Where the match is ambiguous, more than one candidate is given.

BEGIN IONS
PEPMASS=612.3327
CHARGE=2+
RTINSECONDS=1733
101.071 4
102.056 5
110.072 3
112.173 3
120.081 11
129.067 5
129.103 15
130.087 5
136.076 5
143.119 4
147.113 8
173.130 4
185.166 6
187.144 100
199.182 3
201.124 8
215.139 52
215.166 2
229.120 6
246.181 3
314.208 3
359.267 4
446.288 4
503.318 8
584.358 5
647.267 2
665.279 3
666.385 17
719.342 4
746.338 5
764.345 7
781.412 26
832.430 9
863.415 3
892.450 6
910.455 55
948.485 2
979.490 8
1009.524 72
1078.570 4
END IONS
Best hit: TLVEDYGSLVK
Match confidence: almost certain, 99%
Competing matches: none close
Formula: C55H90N12O19
Monoisotopic mass: 1222.6445 Da
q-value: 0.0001
Protein: Conserved hypothetical archaeal protein (MMP1646, Q6LWR1)
Residues: 69-79
Organism: Methanococcus maripaludis
Neutral mass: 1222.651 Da
Peaks accounted for: 147.113 y1 | 246.181 y2 | 359.267 y3 | 503.318 y5 | 666.385 y6 | 781.412 y7 | 910.455 y8 | 1009.524 y9 | 215.139 b2 | 314.208 b3 | 129.103 y1-18 | 130.087 y1-17 | 892.450 y8-18 | 187.144 a2 | 173.130 internal SL-28 | 201.124 internal SL | 229.120 internal VE | 102.056 immonium E | 136.076 immonium Y

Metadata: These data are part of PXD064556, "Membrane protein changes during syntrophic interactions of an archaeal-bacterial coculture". Organisms in this study: Nitratidesulfovibrio vulgaris str. Hildenborough and Methanococcus maripaludis S2. Sample details: treatment: monoculture; material: whole cells; medium: CCMA medium, anaerobic, 37 °C; time: stationary phase. Digestion of the proteins employed trypsin. The measurements used Orbitrap Exploris 480 as the mass spectrometer and HCD for fragmentation.